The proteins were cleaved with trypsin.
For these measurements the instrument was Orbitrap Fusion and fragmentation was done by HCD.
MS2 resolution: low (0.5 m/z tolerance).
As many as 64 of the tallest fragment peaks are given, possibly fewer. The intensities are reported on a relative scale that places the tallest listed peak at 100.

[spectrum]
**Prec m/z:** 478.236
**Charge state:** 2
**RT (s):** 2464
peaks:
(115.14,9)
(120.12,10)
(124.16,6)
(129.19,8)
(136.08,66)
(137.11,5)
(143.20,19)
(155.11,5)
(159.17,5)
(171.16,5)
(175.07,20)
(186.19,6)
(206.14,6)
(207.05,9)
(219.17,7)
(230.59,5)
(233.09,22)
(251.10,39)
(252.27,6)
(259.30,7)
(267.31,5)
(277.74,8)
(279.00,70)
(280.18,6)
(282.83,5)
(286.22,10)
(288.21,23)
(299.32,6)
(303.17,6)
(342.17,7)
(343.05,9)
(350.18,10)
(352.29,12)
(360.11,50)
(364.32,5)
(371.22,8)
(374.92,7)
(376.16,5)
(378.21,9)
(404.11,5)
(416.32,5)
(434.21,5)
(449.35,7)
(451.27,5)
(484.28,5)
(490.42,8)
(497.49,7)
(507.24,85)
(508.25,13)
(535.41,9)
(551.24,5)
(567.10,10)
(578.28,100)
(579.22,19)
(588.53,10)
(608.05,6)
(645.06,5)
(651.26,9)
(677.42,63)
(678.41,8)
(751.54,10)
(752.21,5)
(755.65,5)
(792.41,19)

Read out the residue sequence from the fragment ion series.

Precursor m/z 478.236 at 2+ works out to 954.457 Da neutral mass.

The y ions, taken from the C-terminus, build up from water plus a proton (19.018):
y1 175.07: +156.05 = R
y 303.17: +128.10 = a gap that could be K/Q, or A + G
y 360.11: +56.94 = G
y 507.24: +147.13 = F
y 578.28: +71.04 = A
y 677.42: +99.14 = V
y 792.41: +114.99 = D
Step from the last y ion to MH+: 163.05 = Y

b ladder (N-terminus first), start = proton (1.007):
b2 279.00: +277.99 = a gap that could be D + Y, or F + M, or M + M(+15.99)
b3 378.21: +99.21 = V
b4 449.35: +71.14 = A

Partial sequence: YDVAFG(128.10 Da)R.

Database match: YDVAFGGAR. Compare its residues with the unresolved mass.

- GA: calculated 128.059, observed 128.10
The whole peptide comes to 954.456 Da, against 954.457 measured.

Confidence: 0.99
Fragment annotation:
120.12 → F immonium
175.07 → y1
251.10 → a2
279.00 → b2
286.22 → y3-17
303.17 → y3
350.18 → a3
360.11 → y4
378.21 → b3
449.35 → b4
507.24 → y5
508.25 → y5 13C
578.28 → y6
579.22 → y6 13C
677.42 → y7
678.41 → y7 13C
792.41 → y8